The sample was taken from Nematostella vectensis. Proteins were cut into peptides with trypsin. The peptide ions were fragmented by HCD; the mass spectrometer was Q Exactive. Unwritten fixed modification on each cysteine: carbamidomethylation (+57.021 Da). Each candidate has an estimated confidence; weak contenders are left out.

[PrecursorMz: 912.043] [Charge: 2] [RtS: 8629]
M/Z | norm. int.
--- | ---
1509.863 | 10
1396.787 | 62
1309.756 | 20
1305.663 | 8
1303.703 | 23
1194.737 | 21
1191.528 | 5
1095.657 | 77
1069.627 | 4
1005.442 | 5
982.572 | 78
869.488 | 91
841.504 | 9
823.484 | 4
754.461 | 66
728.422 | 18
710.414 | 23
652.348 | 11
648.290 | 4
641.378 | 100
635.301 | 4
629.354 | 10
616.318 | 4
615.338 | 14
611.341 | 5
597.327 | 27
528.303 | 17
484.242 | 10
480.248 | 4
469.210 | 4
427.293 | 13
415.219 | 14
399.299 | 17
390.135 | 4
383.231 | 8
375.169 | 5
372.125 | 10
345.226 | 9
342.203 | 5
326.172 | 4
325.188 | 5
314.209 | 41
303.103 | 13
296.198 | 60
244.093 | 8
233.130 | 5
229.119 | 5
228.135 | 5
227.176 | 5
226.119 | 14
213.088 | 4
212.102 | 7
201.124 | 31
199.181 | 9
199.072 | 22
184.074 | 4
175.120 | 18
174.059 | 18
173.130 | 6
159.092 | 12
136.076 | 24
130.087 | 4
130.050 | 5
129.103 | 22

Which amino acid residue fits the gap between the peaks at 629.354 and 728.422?
Here the gap is 99.068, a match for valine (V) with its residue mass of 99.068.

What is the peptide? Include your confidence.
LSLISDVLLDLPAQAVR, probability 99%

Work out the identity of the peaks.
y1+ at 175.120; y3+ at 345.226; y6+ at 641.378; y7+ at 754.461; y8+ at 869.488; y9+ at 982.572; y10+ at 1095.657; y11+ at 1194.737; y12+ at 1309.756; y13+ at 1396.787; y14+ at 1509.863; b2+ at 201.124; b3+ at 314.209; b4+ at 427.293; b6+ at 629.354; b7+ at 728.422; b8+ at 841.504; b10+ at 1069.627; b3-H2O+ at 296.198; b6-H2O+ at 611.341; b7-H2O+ at 710.414; a2+ at 173.130; a4+ at 399.299; internal LI-CO at 199.181; internal LI at 227.176; internal LD at 229.119; internal DLP at 326.172; internal LLD at 342.203; internal ISDV at 415.219

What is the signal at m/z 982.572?
The ion y9+ accounts for m/z 982.572: the last 9 residues (LDLPAQAVR), charge 1+.

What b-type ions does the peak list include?
b2, b3, b4, b6, b7, b8 and b10.